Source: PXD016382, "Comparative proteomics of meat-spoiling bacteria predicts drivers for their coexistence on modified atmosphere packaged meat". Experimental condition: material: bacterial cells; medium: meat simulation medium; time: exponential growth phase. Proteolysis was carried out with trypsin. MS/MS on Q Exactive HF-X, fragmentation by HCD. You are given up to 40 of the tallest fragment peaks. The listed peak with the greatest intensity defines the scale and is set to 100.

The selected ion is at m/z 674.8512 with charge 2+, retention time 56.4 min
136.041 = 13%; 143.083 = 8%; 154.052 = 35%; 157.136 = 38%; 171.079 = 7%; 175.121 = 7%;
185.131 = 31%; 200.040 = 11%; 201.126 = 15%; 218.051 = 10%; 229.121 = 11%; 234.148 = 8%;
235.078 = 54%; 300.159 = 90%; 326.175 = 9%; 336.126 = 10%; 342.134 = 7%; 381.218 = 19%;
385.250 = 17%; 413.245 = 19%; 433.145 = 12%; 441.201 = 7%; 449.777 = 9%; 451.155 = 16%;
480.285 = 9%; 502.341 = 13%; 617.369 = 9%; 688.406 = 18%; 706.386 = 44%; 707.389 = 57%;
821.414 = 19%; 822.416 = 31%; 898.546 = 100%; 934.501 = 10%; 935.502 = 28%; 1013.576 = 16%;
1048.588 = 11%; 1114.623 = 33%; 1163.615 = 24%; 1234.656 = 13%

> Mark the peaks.
171.079: b2-CH4SO, 175.121: y1, 235.078: b2, 300.159: internal IAD, 326.175: internal DPI, 336.126: b3, 413.245: internal IADL, 433.145: b4-H2O, 449.777: y8^2+, 451.155: b4, 502.341: y4, 617.369: y5, 688.406: y6, 898.546: y8, 1013.576: y9, 1114.623: y10

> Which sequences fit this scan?
1) SM[Oxidation]TDPIADLLTR (very high, 99%)

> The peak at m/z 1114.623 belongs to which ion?
For m/z 1114.623, the assignment is y10: the last 10 residues (TDPIADLLTR), charge 1+.